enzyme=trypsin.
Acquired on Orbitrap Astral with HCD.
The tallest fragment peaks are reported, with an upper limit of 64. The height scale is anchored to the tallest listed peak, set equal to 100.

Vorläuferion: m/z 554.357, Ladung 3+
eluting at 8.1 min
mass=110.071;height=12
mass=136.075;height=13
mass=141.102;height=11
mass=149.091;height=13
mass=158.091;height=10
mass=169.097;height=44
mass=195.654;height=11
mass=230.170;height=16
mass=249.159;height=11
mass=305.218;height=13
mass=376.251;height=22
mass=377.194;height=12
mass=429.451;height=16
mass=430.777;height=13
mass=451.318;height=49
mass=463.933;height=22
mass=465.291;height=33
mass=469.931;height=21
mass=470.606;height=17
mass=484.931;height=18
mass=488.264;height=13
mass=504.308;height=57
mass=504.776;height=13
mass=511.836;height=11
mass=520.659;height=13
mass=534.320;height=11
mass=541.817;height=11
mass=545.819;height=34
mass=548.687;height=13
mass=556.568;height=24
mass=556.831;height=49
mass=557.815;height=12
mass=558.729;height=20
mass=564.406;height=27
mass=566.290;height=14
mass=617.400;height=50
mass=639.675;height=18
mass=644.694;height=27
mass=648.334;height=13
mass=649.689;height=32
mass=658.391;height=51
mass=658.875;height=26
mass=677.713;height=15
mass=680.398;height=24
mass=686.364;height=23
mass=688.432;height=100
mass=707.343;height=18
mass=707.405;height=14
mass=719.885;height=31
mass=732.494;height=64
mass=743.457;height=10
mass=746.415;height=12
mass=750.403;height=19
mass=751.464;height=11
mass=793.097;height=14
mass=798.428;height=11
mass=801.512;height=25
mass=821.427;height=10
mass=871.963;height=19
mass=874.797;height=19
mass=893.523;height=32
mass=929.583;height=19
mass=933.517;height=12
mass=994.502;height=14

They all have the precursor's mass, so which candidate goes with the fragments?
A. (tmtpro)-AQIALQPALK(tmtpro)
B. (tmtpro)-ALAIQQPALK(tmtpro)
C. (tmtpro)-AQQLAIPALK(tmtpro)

A, i.e. (tmtpro)-AQIALQPALK(tmtpro).

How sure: very strong
What each peak is: b1 = 376.251, y5^2+ = 430.777, y1 = 451.318, b2 = 504.308, parent-NH3^3+ = 548.687, y2 = 564.406, b3 = 617.400, b4 = 688.432, y4 = 732.494, b5 = 801.512, b6 = 929.583